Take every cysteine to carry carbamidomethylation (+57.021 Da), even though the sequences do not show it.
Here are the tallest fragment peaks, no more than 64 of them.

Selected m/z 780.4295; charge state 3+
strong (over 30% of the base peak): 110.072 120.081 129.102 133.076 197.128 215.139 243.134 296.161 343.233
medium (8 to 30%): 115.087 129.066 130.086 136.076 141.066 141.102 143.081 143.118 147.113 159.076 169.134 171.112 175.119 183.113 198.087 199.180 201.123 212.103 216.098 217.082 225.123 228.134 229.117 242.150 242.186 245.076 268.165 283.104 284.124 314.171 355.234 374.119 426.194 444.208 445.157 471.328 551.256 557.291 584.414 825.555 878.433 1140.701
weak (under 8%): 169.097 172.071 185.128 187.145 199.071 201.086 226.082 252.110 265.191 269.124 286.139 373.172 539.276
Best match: ELAASGIDEEALSEVGAILKPVK (confidence 90%)
Modified residues: none
Mass error: +1.5 ppm
Share of listed intensity explained: 45%
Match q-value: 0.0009
Observed mass: 2338.267 Da
Residues the ladder does not order: E1-L2, A4-L12, S13-V15, G16-I18, P21-V22
Assigned peaks: 147.113: y1 | 343.233: y3 | 471.328: y4 | 584.414: y5 | 825.555: y8 | 1140.701: y11 | 243.134: b2 | 314.171: b3 | 129.102: y1-H2O | 130.086: y1-NH3 | 225.123: b2-H2O | 296.161: b3-H2O | 215.139: a2 | 198.087: int(ASG-H2O) | 216.098: int(ASG) | 228.134: int(VGA) | 242.150: int(GAI) | 286.139: int(GID) | 355.234: int(GAIL) | 373.172: int(SGID) | 374.119: int(DEE) | 445.157: int(DEEA)

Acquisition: Digestion was done with trypsin. Peptide fragmentation: HCD.